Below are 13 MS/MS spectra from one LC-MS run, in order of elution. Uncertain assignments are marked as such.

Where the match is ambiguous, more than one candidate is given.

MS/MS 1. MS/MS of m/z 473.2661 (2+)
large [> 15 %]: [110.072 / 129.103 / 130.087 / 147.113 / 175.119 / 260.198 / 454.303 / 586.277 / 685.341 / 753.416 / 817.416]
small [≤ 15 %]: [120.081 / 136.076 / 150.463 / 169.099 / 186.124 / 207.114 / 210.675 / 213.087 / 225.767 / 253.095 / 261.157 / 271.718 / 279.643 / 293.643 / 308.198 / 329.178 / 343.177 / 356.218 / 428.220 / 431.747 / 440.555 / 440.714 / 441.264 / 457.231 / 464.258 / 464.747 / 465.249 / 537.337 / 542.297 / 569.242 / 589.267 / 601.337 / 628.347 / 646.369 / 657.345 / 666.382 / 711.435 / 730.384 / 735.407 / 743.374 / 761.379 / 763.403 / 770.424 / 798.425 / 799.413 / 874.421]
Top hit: KGNQRTNK (0.85)
Theoretical neutral mass: 944.5152 Da | Precursor mass error: +2.6 ppm | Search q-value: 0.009 | Observed mass: 944.518 Da
Peaks accounted for: y1-H2O = 129.103, y1-NH3 = 130.087, y1 = 147.113, b2-NH3 = 169.099, b2 = 186.124, y2 = 261.157, b4 = 428.220, parent-H2O^2 = 464.258, parent-NH3^2 = 464.747, parent-NH3^2 13C = 465.249, y5-H2O = 628.347, y5 = 646.369, y6-NH3 = 743.374, b7 = 799.413, y7 = 817.416

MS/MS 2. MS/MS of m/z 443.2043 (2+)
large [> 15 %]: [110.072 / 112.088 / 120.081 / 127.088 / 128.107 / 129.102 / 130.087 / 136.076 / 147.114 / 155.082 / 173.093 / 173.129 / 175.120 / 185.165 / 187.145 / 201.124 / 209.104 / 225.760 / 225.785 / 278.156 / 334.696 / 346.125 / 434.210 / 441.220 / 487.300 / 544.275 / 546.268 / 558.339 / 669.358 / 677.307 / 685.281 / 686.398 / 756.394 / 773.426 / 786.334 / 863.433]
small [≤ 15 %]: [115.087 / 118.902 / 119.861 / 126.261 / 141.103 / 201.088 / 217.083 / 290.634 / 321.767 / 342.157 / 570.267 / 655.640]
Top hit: VTDEYMK (0.95)
Theoretical neutral mass: 884.3950 Da | Precursor mass error: -1.0 ppm | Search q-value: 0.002 | Observed mass: 884.394 Da
Peaks accounted for: y1-H2O = 129.102, y1-NH3 = 130.087, immonium Y = 136.076, y1 = 147.114, a2 = 173.129, b2 = 201.124, y2 = 278.156, int(TDE) = 346.125, parent-H2O^2 = 434.210, y3 = 441.220, y4 = 570.267, y5 = 685.281, y6 = 786.334

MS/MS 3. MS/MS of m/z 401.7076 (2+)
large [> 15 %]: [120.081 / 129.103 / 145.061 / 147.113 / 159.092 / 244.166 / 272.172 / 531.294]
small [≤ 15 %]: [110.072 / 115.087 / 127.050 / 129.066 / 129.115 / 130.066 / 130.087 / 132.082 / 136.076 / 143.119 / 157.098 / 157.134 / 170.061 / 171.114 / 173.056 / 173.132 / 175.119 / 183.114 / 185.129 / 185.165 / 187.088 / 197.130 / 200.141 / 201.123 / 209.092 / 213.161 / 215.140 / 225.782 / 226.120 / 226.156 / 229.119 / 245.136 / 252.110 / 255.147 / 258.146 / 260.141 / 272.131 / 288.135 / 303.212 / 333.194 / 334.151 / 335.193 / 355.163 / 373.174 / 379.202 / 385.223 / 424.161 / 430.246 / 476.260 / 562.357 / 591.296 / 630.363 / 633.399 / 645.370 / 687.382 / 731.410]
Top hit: DGVTASPR (0.90)
Theoretical neutral mass: 801.3981 Da | Precursor mass error: +3.2 ppm | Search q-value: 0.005 | Observed mass: 801.401 Da
Peaks accounted for: immonium R = 129.115, a2 = 145.061, b2 = 173.056, y1 = 175.119, y2-NH3 = 255.147, int(GVT) = 258.146, y2 = 272.172, y7-H2O^2 = 335.193, b4-H2O = 355.163, b4 = 373.174, y4 = 430.246, y5 = 531.294, y6 = 630.363, y7 = 687.382

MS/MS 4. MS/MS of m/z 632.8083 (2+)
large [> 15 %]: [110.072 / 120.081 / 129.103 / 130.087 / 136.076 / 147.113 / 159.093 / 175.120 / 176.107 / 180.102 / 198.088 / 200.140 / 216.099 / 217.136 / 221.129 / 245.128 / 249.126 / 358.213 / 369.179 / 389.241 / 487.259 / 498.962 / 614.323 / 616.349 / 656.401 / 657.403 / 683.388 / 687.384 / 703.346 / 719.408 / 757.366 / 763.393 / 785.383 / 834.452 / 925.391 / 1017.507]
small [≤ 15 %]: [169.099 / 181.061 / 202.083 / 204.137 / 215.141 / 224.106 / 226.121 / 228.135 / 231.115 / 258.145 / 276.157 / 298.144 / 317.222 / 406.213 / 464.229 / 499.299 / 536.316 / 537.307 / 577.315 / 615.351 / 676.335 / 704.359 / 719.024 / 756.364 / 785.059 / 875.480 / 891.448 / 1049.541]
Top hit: GTNTQWIAMSR (0.80)
Observed mass: 1263.602 Da
Peaks accounted for: immonium W = 159.093, y1 = 175.120, a3 = 245.128, y4 = 464.229, y5 = 577.315, y6 = 763.393, y7 = 891.448

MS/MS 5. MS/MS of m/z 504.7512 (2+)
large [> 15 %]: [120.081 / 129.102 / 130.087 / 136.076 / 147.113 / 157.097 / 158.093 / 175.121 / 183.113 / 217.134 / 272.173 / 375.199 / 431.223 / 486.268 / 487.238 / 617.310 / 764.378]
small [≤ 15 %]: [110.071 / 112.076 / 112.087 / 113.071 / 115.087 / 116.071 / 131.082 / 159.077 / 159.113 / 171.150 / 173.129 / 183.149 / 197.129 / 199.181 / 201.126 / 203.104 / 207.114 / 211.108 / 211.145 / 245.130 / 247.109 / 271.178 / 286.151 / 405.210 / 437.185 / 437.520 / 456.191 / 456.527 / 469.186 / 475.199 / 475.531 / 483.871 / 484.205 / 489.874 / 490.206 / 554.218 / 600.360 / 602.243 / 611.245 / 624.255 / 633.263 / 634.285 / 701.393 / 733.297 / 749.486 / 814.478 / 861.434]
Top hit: FPFNQPMK (0.85)
Theoretical neutral mass: 1007.4899 Da | Precursor mass error: -2.0 ppm | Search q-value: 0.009 | Observed mass: 1007.488 Da
Peaks accounted for: immonium F = 120.081, y1-H2O = 129.102, y1-NH3 = 130.087, y1 = 147.113, a2 = 217.134, b2 = 245.130, y7^2 = 431.223, y5 = 617.310, y6 = 764.378, y7 = 861.434

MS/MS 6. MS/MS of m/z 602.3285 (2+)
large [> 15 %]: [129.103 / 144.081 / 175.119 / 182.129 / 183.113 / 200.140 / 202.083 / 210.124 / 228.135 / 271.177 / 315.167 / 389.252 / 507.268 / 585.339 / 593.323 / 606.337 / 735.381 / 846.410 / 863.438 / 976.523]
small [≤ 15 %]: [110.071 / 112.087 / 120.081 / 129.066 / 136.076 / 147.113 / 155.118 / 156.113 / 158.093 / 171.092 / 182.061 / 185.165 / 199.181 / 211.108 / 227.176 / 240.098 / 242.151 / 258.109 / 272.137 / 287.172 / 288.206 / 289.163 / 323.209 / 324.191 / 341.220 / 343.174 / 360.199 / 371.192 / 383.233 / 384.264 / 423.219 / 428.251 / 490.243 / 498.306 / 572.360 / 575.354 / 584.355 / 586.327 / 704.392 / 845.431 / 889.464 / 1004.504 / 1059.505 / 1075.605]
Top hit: QVIQEVFANR (0.99)
Theoretical neutral mass: 1202.6408 Da | Precursor mass error: +1.4 ppm | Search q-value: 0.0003 | Observed mass: 1202.642 Da
Peaks accounted for: immonium R-NH3 = 112.087, immonium F = 120.081, y1-NH3 = 158.093, y1 = 175.119, a2 = 200.140, b2-H2O = 210.124, b2-NH3 = 211.108, b2 = 228.135, int(QE-H2O) = 240.098, int(IQ) = 242.151, int(QE) = 258.109, y2-NH3 = 272.137, y2 = 289.163, b3-H2O = 323.209, b3-NH3 = 324.191, b3 = 341.220, y3-NH3 = 343.174, y3 = 360.199, int(IQE) = 371.192, y7-H2O^2 = 423.219, y4-NH3 = 490.243, y4 = 507.268, parent-H2O^2 = 593.323, y5 = 606.337, y6 = 735.381, y7-H2O = 845.431, y7-NH3 = 846.410, y7 = 863.438, y8 = 976.523

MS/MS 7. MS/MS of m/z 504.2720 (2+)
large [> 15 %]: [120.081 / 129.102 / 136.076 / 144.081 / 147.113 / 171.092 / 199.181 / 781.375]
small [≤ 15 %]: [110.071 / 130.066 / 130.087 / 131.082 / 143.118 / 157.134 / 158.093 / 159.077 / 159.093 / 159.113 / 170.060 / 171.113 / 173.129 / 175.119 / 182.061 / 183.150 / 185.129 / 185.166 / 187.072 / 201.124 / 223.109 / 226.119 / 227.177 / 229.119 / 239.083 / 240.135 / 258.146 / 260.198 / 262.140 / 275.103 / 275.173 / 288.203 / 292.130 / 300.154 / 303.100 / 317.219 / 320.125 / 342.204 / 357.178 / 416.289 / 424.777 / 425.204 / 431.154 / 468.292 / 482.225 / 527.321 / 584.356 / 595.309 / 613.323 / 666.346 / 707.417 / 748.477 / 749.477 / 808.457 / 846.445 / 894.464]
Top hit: LLDALGYDK (0.99)
Theoretical neutral mass: 1006.5335 Da | Precursor mass error: -4.0 ppm | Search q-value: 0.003 | Observed mass: 1006.529 Da
Peaks accounted for: y1-H2O = 129.102, y1-NH3 = 130.087, immonium Y = 136.076, y1 = 147.113, a2 = 199.181, b2 = 227.177, y2 = 262.140, int(LDA) = 300.154, b3 = 342.204, int(DALG) = 357.178, y3 = 425.204, y4 = 482.225, y5 = 595.309, y6 = 666.346, y7 = 781.375, y8 = 894.464

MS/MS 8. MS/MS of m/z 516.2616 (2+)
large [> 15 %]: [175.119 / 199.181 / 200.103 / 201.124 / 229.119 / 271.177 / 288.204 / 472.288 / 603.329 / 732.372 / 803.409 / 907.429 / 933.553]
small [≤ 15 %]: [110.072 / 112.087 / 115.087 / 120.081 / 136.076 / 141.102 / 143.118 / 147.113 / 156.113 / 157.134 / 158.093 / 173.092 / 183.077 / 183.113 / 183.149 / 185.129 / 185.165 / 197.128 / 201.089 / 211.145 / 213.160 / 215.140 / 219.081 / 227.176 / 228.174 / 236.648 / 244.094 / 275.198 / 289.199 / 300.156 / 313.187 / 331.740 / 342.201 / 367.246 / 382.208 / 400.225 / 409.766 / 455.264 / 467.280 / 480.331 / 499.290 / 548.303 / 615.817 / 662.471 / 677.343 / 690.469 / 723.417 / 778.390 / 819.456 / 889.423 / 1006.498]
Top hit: DLAEMPLSR (0.85)
Theoretical neutral mass: 1030.5117 Da | Precursor mass error: -3.0 ppm | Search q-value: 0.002 | Observed mass: 1030.509 Da
Peaks accounted for: immonium R-NH3 = 112.087, y1-NH3 = 158.093, y1 = 175.119, a2 = 201.124, b2 = 229.119, y4^2 = 236.648, b3 = 300.156, y4-NH3 = 455.264, y4 = 472.288, y5 = 603.329, y6 = 732.372, y7 = 803.409
Probably co-isolated: LLAQLVETEMNKR, 3+, precursor 515.62. Ions: b2 = 227.176, y5 = 677.343, y6 = 778.390, y7 = 907.429, y8 = 1006.498

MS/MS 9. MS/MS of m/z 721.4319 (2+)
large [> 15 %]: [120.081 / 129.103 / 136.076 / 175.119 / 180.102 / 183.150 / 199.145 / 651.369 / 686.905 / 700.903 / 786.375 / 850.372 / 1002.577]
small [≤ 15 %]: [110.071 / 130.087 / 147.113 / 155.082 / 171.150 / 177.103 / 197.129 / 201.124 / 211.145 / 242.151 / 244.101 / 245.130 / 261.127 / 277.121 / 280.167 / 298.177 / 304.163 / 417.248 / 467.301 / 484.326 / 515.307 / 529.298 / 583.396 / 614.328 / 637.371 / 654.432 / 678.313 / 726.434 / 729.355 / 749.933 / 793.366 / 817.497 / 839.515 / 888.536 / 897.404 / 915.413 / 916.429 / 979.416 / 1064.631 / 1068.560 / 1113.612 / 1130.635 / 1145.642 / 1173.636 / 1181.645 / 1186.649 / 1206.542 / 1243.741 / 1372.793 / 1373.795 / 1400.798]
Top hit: VVIQNAYAVPLVR (0.99)
Theoretical neutral mass: 1440.8453 Da | Precursor mass error: +2.7 ppm | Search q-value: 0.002 | Observed mass: 1440.849 Da
Peaks accounted for: immonium Y = 136.076, a2 = 171.150, y1 = 175.119, b2 = 199.145, y4-NH3 = 467.301, y4 = 484.326, y5 = 583.396, y6 = 654.432, y7 = 817.497, y8 = 888.536, y9 = 1002.577, y10-NH3 = 1113.612, y10 = 1130.635

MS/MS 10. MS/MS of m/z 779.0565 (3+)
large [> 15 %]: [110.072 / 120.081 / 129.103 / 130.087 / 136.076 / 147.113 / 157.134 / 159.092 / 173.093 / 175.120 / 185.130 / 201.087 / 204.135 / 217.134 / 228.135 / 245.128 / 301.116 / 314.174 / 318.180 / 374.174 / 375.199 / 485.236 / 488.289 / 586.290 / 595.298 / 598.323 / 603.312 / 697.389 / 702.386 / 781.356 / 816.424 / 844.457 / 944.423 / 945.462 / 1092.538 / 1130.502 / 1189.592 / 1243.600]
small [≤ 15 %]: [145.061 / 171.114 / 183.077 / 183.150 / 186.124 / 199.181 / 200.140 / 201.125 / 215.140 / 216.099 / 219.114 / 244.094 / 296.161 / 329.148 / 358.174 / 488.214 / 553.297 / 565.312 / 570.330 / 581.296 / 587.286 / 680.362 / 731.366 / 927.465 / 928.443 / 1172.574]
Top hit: LAGENIVFASGSPFENVDLGNGK (0.98)
Theoretical neutral mass: 2334.1492 Da | Precursor mass error: -0.7 ppm | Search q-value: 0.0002 | Observed mass: 2334.148 Da
Peaks accounted for: immonium F = 120.081, y1-H2O = 129.103, y1-NH3 = 130.087, int(SG) = 145.061, y1 = 147.113, a2 = 157.134, int(LG) = 171.114, b2 = 185.130, y2-H2O = 186.124, int(NI-CO) = 200.140, y2 = 204.135, int(ASG) = 216.099, int(PF-CO) = 217.134, int(FA) = 219.114, int(NI) = 228.135, int(EN) = 244.094, int(PF) = 245.128, int(GEN) = 301.116, y3 = 318.180, int(NVD) = 329.148, y4-NH3 = 358.174, int(PFE) = 374.174, y4 = 375.199, b5 = 485.236, int(PFEN) = 488.214, y5 = 488.289, a6 = 570.330, b6-NH3 = 581.296, y6-NH3 = 586.290, int(PFENV) = 587.286, y11^2 = 595.298, b6 = 598.323, y6 = 603.312, b7-NH3 = 680.362, b7 = 697.389, y7 = 702.386, y8 = 816.424, b8 = 844.457, y9-H2O = 927.465, y9-NH3 = 928.443, y9 = 945.462, y10 = 1092.538, y11-NH3 = 1172.574, y11 = 1189.592

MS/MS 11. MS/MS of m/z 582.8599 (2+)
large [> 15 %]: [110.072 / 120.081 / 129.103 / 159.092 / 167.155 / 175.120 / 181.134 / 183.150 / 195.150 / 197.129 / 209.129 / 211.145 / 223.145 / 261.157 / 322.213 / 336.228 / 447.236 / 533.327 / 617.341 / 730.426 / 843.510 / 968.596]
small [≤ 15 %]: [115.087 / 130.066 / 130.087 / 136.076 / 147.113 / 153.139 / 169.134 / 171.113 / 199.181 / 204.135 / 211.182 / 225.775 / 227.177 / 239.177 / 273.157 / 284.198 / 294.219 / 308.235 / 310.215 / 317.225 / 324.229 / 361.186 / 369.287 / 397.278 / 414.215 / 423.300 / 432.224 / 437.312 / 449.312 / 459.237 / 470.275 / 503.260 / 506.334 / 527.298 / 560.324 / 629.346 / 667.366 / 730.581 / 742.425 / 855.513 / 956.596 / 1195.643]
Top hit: IPVLIYRYK (0.80)
Observed mass: 1163.705 Da
Peaks accounted for: y1-H2O = 129.103, y1-NH3 = 130.087, immonium Y = 136.076, y1 = 147.113, a2 = 183.150, b2 = 211.145, b3 = 310.215, b4 = 423.300, y4 = 629.346, y5 = 742.425, y6 = 855.513

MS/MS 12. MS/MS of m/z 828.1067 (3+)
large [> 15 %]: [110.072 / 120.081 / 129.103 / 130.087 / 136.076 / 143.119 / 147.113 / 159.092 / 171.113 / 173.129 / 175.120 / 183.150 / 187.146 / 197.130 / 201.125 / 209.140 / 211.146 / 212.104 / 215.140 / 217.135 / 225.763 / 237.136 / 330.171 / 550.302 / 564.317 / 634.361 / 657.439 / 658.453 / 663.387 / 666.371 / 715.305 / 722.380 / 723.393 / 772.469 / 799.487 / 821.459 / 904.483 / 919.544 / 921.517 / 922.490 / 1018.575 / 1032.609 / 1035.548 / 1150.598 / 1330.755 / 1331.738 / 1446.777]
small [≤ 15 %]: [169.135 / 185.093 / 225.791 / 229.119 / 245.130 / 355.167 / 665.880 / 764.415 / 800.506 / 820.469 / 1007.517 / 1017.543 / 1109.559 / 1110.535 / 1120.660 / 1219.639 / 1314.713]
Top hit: GIDHLKSNGLVENSPTSVAQFLR (0.85)
Theoretical neutral mass: 2481.2976 Da | Precursor mass error: +0.3 ppm | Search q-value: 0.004 | Observed mass: 2481.298 Da
Peaks accounted for: immonium H = 110.072, immonium F = 120.081, a2 = 143.119, b2 = 171.113, y1 = 175.120, b4^2 = 212.104, y5 = 634.361, y7 = 820.469, y8-NH3 = 904.483, y8 = 921.517, b9 = 922.490, b10-H2O = 1017.543, y9 = 1018.575, b10 = 1035.548, y11 = 1219.639

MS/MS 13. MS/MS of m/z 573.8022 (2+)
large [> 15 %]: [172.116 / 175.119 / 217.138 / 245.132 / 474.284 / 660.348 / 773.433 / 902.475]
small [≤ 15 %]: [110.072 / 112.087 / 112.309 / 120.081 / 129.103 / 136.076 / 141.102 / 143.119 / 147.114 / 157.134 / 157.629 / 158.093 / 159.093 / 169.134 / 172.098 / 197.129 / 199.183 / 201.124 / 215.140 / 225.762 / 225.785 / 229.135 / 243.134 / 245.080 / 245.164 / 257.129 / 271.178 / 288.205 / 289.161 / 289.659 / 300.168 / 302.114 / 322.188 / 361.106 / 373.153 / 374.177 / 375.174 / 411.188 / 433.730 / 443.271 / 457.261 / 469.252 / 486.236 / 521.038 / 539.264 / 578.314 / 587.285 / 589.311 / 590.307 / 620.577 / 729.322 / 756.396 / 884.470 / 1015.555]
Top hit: MLELADWLR (0.99)
Theoretical neutral mass: 1145.5903 Da | Precursor mass error: -0.4 ppm | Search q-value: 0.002 | Observed mass: 1145.590 Da
Peaks accounted for: immonium R-NH3 = 112.087, y1-NH3 = 158.093, immonium W = 159.093, y1 = 175.119, int(LE-CO) = 215.140, a2 = 217.138, int(LE) = 243.134, b2 = 245.132, y2-NH3 = 271.178, y2 = 288.205, int(DW) = 302.114, int(ADW) = 373.153, b3 = 374.177, y3-NH3 = 457.261, b4-H2O = 469.252, y3 = 474.284, int(LADW) = 486.236, y4 = 589.311, y5 = 660.348, y6 = 773.433, y7-H2O = 884.470, y7 = 902.475, y8 = 1015.555

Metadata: Enzymatic digestion was performed using trypsin. The peptide ions were fragmented by HCD.